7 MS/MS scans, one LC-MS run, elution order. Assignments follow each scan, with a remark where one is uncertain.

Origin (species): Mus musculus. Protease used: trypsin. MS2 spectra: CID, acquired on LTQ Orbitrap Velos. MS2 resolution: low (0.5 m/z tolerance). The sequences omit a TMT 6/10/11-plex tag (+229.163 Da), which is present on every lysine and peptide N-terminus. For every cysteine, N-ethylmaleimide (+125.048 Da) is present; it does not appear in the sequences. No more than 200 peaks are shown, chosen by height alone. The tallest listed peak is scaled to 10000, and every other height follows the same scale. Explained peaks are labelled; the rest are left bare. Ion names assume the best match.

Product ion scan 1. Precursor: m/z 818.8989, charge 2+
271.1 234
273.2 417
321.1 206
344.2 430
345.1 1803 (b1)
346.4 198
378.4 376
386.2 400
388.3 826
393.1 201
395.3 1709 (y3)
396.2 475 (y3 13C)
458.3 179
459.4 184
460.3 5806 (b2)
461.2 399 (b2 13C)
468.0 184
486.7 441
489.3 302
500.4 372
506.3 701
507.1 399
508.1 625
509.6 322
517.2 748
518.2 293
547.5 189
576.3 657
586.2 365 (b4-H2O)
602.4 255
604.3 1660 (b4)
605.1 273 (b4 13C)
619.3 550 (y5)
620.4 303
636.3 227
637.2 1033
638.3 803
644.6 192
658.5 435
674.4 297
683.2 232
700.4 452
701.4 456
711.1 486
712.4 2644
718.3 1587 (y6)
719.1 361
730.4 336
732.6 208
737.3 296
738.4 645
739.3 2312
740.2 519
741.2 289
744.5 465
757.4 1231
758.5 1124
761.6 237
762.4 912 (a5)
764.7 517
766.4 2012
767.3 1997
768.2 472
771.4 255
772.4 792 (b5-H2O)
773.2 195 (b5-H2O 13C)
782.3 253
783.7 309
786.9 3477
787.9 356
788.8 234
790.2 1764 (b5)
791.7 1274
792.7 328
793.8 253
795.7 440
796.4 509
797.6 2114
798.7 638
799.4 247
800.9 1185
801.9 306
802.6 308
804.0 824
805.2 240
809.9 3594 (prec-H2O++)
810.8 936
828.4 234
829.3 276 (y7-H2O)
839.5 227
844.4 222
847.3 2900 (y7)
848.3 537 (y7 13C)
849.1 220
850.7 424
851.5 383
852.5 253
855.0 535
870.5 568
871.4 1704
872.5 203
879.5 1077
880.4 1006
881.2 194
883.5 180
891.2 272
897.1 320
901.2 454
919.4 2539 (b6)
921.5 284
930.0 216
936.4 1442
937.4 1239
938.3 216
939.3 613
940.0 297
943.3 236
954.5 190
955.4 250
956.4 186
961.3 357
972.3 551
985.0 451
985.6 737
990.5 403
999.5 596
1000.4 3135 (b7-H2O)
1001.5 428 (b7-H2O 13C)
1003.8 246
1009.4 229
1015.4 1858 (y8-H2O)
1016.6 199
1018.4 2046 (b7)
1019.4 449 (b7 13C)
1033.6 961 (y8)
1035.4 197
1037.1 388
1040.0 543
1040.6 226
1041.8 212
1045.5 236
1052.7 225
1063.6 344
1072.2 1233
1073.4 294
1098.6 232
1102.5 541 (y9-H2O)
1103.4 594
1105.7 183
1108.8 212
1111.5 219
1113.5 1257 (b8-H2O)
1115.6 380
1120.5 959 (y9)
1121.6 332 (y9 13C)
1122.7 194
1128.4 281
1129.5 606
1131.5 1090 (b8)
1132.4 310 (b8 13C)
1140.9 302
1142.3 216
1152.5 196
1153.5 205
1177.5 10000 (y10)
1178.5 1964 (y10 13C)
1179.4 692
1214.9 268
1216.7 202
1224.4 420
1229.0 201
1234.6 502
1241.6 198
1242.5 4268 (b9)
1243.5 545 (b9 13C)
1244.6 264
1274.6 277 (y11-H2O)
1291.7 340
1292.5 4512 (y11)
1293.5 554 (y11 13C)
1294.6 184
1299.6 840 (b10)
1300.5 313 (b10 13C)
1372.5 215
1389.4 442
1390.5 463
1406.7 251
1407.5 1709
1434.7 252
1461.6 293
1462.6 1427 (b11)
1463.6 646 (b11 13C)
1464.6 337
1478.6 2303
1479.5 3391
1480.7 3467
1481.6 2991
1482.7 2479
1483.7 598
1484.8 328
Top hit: DDGSWEVIE[-18.0106]GYR (high)
Mods: dehydration on E9; Monoisotopic mass: 1635.7732 Da; Explained intensity: 42%; Residues whose order the peaks leave open: none

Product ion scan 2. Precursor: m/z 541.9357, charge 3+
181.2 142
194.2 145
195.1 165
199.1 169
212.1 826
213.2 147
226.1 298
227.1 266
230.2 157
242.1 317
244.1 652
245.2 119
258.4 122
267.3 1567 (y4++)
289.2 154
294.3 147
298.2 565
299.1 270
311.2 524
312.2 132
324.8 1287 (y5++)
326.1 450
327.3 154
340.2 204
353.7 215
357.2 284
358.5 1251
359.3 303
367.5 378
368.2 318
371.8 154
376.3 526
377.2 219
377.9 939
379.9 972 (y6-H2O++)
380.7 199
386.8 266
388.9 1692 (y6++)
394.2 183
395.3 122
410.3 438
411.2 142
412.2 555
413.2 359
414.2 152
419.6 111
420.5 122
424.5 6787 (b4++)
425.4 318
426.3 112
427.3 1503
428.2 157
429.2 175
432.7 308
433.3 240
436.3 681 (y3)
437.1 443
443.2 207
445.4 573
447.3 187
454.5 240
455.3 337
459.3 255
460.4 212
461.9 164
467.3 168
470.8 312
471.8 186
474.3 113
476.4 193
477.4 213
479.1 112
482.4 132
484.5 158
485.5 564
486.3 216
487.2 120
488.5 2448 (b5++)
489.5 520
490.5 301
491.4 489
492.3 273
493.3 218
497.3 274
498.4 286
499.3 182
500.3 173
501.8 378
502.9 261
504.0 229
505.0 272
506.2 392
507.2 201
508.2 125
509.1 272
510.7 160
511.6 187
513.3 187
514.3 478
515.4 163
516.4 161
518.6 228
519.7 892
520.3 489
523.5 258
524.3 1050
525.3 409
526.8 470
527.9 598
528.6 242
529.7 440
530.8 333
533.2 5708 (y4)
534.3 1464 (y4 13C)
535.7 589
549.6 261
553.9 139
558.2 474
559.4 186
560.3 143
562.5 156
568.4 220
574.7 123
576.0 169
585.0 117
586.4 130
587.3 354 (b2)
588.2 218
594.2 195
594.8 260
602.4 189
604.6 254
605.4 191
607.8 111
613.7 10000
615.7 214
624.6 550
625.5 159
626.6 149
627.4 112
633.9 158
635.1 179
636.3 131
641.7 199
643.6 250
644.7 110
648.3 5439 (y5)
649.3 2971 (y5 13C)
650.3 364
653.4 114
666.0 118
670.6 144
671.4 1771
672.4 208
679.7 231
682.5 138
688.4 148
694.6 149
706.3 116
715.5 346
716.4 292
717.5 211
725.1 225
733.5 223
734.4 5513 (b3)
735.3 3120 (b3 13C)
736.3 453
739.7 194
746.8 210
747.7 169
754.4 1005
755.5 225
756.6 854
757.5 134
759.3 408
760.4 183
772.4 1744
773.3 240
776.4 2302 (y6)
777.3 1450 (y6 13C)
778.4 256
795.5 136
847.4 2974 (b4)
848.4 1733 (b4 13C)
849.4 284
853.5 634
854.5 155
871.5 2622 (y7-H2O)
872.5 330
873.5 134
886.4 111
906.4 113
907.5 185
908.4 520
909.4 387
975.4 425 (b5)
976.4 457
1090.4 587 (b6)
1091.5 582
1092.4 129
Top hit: ECFLQDPFNR via the M+1 peak (very high)
Mods: only the fixed ones; Monoisotopic mass: 1621.7762 Da; Explained intensity: 45%; Residues whose order the peaks leave open: E1-C2, F8-R10

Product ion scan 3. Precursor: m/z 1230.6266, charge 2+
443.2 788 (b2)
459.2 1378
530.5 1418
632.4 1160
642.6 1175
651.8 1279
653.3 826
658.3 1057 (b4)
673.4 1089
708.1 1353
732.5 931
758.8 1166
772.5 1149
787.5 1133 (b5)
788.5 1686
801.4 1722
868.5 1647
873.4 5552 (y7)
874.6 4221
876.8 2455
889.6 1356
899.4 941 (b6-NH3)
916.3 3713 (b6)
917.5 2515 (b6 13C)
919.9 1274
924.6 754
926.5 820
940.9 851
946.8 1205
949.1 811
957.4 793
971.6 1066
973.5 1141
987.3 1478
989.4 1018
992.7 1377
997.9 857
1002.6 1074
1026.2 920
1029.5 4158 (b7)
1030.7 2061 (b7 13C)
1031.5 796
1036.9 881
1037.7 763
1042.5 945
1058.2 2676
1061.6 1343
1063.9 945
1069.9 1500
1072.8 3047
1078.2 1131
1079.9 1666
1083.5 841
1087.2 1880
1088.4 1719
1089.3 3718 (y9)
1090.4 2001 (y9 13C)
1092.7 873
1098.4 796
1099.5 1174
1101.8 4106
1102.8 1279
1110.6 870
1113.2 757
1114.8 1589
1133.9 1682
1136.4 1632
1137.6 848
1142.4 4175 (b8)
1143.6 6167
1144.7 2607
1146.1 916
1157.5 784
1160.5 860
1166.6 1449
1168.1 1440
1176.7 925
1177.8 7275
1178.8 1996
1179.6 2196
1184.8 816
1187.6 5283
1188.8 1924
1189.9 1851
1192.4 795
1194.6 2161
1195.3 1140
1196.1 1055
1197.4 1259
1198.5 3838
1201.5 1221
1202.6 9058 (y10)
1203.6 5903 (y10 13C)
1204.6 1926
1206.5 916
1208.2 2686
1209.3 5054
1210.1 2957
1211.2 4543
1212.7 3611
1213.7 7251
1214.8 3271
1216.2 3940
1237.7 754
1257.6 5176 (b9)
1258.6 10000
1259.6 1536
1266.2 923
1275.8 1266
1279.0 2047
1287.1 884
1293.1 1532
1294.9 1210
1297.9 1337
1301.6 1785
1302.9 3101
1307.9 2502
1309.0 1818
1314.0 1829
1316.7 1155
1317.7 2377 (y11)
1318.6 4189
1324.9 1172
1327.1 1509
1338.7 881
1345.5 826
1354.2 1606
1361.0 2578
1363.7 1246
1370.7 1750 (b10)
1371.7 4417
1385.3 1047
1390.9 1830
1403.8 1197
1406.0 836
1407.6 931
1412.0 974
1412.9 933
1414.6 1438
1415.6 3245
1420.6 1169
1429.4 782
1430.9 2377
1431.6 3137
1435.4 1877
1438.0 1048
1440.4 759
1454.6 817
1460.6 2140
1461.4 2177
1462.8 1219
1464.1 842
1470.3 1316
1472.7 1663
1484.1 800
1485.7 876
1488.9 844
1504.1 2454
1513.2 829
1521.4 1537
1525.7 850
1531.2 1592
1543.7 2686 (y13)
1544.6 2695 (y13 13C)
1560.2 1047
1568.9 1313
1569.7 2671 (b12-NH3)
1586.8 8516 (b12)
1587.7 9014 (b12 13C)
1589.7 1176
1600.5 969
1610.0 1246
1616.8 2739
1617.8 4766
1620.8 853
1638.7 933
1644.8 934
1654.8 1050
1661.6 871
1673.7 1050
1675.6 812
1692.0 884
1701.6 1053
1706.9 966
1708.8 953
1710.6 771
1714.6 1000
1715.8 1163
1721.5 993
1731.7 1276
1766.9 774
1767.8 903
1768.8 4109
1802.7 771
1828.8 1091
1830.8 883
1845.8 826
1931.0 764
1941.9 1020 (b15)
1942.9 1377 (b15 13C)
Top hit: NVSQEELLDITDQLNMDPR via the M+1 peak (low); alternatively NVSQEELLDITDQLN[+0.9840]MDPR (very low); alternatively N[+0.9840]VSQEELLDITDQLNMDPR (very low)
The 1 Da shift has two readings: isotope or deamidation.

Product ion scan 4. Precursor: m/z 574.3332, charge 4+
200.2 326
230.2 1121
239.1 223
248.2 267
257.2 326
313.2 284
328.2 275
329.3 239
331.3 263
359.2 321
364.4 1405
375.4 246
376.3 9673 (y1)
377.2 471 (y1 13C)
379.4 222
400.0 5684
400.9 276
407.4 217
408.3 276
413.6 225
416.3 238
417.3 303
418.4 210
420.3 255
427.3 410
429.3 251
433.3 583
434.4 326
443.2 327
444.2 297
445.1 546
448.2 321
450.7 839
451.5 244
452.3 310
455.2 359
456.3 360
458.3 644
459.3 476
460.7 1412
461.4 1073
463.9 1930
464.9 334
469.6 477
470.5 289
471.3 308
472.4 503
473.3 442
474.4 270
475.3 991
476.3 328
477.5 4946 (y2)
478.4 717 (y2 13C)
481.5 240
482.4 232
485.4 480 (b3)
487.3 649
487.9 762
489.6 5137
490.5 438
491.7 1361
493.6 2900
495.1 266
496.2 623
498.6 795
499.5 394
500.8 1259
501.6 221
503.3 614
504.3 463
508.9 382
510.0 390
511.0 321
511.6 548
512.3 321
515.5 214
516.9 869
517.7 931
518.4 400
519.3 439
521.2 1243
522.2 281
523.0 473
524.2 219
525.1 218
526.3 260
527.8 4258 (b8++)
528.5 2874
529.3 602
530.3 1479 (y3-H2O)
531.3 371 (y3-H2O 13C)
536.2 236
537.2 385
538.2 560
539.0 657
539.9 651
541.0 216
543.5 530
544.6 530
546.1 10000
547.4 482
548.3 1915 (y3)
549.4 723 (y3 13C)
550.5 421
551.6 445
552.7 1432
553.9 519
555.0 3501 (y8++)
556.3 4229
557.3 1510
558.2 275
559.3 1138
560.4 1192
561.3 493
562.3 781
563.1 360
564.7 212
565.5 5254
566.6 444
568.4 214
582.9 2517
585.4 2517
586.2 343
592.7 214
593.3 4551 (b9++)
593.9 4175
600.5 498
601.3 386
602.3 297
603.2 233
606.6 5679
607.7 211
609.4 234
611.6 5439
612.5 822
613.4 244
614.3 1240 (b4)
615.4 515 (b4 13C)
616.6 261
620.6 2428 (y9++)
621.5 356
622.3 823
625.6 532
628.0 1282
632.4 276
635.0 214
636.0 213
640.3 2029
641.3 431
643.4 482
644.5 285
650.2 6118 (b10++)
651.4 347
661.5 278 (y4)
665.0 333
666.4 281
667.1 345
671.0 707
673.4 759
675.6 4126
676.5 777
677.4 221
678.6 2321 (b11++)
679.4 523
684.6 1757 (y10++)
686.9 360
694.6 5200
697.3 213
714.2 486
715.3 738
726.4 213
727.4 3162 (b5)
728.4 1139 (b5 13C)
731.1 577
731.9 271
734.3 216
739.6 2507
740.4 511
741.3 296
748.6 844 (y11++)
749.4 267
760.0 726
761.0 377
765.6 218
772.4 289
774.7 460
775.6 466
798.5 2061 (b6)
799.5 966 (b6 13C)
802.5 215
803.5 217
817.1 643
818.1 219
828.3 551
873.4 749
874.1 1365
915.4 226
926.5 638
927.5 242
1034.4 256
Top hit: VVGELAQQMIGYNLATK via the M+1 peak (very high)
Mods: only the fixed ones; Monoisotopic mass: 2292.2917 Da; Explained intensity: 27%; Residues whose order the peaks leave open: V1-G3, Y12-N13

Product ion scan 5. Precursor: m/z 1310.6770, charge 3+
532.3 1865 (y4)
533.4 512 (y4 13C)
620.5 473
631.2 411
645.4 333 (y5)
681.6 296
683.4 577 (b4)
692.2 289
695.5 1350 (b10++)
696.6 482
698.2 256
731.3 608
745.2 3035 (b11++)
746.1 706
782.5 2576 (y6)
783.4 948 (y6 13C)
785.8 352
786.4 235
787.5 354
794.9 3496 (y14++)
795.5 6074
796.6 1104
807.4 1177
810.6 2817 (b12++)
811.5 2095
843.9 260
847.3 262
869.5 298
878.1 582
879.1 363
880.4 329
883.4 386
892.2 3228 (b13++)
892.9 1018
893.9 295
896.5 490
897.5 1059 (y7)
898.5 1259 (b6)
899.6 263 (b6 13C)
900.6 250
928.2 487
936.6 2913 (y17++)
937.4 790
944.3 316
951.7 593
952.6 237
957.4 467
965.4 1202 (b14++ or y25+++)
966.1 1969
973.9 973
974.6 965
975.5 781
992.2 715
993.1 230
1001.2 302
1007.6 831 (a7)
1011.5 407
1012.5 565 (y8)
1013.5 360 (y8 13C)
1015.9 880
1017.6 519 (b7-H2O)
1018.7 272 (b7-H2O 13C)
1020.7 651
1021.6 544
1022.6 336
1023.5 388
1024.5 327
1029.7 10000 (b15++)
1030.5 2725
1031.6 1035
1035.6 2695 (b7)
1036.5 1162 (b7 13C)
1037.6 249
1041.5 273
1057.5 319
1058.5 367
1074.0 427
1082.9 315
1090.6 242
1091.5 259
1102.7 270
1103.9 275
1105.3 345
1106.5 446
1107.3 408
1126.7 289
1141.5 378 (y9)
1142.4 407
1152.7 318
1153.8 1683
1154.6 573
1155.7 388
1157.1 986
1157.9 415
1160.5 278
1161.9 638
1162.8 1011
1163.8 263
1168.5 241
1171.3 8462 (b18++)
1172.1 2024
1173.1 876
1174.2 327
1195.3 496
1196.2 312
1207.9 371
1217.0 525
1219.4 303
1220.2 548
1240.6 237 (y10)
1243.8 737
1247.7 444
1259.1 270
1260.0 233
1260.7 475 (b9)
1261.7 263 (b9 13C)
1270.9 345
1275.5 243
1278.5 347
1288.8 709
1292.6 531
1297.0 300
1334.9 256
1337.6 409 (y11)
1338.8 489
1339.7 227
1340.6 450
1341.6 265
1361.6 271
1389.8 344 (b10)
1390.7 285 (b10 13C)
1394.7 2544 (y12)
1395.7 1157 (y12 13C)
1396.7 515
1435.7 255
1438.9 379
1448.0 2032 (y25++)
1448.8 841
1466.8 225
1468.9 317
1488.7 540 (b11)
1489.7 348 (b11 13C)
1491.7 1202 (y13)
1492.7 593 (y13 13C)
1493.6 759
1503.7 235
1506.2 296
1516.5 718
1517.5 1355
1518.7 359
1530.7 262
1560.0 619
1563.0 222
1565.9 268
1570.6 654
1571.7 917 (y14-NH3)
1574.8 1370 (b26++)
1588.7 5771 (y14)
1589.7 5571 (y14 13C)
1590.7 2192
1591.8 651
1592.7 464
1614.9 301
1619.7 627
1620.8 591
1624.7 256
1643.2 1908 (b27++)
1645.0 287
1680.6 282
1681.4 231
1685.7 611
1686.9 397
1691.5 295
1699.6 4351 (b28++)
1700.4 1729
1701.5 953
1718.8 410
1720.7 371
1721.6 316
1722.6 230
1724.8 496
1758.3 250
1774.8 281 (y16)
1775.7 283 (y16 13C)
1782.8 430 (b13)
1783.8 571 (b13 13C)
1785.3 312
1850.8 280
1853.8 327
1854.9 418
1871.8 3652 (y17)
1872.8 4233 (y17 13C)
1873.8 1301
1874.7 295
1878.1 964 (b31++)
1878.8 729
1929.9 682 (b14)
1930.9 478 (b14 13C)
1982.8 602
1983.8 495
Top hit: LNLLQSHPQEVMYFQPGEPPGPVEDDHIPFLR via the M+1 peak (high)
Mods: only the fixed ones; Monoisotopic mass: 3927.9821 Da; Explained intensity: 53%; Residues whose order the peaks leave open: L1-L4, Q5-S6, P8-Q9, G17-E18, P29-L31

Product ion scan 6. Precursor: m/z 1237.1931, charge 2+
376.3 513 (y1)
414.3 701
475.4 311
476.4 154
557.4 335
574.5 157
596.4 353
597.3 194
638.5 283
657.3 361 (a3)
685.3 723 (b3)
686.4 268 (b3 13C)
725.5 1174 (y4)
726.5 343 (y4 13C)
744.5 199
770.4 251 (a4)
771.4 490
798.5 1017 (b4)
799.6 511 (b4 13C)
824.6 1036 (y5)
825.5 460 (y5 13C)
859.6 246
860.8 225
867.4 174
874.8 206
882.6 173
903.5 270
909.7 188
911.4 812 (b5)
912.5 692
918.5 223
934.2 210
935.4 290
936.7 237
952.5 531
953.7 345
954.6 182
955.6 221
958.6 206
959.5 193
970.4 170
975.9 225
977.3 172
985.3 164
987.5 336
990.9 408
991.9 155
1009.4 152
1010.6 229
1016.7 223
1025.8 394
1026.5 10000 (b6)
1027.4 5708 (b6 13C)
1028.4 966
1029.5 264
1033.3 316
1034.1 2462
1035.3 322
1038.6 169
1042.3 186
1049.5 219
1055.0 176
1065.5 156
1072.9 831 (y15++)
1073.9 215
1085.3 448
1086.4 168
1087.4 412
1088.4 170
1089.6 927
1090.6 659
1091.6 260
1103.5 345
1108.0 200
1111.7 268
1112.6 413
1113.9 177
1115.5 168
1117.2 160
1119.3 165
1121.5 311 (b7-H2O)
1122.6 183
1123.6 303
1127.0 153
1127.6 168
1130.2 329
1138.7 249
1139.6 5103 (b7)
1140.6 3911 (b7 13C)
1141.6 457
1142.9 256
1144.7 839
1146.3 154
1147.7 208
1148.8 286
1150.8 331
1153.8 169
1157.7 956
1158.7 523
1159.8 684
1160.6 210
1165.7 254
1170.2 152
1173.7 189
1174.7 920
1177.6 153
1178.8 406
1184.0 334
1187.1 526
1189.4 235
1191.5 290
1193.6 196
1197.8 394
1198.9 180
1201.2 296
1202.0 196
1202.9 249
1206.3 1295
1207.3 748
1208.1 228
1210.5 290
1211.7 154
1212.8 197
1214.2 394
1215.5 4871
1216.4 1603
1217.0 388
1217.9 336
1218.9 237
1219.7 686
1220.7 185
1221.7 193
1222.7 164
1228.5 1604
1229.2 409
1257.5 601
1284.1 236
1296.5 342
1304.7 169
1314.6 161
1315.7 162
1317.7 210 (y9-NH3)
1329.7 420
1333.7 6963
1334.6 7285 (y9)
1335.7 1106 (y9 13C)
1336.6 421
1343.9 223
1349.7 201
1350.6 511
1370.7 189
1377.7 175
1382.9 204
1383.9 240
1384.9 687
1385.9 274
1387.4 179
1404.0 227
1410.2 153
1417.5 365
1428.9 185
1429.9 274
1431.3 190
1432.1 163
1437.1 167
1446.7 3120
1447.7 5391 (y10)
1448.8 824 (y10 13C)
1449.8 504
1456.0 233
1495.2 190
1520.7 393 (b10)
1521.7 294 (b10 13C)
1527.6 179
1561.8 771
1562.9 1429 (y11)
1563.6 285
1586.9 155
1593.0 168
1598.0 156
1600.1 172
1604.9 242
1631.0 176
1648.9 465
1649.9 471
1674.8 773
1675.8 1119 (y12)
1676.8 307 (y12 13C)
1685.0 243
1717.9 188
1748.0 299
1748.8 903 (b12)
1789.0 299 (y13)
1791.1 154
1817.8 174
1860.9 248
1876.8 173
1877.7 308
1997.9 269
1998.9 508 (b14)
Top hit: VCQILDIPFHQ[+0.9840]VSYVK (low); alternatively VCQILDIPFHQVSYVK via the M+1 peak (very low); alternatively VCQ[+0.9840]ILDIPFHQVSYVK (very low)
The 1 Da shift has two readings: isotope or deamidation.

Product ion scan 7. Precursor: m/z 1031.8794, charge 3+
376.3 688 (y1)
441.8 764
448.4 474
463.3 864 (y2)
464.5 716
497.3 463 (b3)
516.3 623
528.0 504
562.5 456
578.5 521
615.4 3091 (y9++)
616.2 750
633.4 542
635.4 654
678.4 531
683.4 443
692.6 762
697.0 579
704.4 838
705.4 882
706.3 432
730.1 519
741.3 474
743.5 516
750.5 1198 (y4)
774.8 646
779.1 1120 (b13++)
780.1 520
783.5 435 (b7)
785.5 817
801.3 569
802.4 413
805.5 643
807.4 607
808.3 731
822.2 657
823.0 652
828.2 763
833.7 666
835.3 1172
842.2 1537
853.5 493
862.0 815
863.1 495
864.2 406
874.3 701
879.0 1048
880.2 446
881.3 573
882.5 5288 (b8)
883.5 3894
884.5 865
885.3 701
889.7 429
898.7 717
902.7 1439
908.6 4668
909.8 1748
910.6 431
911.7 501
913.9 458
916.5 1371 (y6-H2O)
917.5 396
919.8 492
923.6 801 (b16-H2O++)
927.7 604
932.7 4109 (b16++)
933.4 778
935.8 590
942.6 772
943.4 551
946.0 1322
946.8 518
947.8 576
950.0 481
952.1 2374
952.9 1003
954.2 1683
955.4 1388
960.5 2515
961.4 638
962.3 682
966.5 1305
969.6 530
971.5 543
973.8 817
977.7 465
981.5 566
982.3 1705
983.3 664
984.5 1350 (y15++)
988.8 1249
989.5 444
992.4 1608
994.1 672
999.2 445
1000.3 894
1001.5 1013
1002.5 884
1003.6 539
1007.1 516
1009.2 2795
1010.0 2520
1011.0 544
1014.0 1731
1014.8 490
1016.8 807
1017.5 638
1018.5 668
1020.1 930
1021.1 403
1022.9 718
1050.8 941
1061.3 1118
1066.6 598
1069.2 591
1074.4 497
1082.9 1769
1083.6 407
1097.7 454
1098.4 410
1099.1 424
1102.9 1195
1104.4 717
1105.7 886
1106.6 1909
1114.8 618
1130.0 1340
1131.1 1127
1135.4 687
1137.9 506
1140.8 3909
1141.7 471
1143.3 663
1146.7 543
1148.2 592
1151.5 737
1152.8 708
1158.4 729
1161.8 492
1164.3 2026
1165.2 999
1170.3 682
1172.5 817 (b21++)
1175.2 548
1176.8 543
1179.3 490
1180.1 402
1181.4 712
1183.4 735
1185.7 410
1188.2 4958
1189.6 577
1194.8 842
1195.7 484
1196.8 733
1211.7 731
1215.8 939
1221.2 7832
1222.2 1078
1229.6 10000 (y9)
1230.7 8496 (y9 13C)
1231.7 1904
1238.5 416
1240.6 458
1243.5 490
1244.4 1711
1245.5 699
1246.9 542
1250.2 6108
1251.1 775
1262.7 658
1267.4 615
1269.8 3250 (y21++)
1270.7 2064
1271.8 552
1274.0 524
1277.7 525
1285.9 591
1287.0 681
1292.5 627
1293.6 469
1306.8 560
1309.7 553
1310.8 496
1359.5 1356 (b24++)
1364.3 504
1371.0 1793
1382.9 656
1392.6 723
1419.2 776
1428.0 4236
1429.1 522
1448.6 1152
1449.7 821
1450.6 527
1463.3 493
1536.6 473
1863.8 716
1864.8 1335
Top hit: VPAGSAAVFPCMASGYPTPAITWSK via the M+1 peak (moderate)